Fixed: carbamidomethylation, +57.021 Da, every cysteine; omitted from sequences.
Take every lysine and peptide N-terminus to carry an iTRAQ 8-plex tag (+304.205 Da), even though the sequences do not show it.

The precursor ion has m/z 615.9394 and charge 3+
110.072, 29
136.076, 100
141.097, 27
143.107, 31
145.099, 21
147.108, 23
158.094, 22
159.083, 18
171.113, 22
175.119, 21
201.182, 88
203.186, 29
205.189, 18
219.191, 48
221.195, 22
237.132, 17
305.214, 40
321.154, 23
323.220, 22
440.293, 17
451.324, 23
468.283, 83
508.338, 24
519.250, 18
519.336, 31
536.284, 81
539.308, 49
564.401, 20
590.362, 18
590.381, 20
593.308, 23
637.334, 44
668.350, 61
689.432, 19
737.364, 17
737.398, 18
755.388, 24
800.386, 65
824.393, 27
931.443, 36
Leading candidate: YAESCMYTPTYR, very high
PTMs: only the fixed ones; Molecular formula: C74[13C]7H120N19[15N]O25S2; Share of listed intensity explained: 52%; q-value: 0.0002; Neutral mass: 1844.796 Da
Explained peaks: 136.08 (immonium Y); 158.09 (y1-NH3); 175.12 (y1); 305.21 (intact tag); 321.15 (y2-NH3); 440.29 (a1); 468.28 (b1); 519.25 (y4-NH3); 536.28 (y4); 539.31 (b2); 637.33 (y5); 668.35 (b3); 737.36 (b4-H2O); 755.39 (b4); 800.39 (y6); 931.44 (y7)

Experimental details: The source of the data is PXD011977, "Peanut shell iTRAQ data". Sample: Arachis hypogaea. Recorded for this sample: run type: fraction series; material: shell; extract: high-pH reversed-phase peptide fraction; itraq channels: mixed treatment conditions. The sample was digested using trypsin. Acquisition was done on TripleTOF 5600.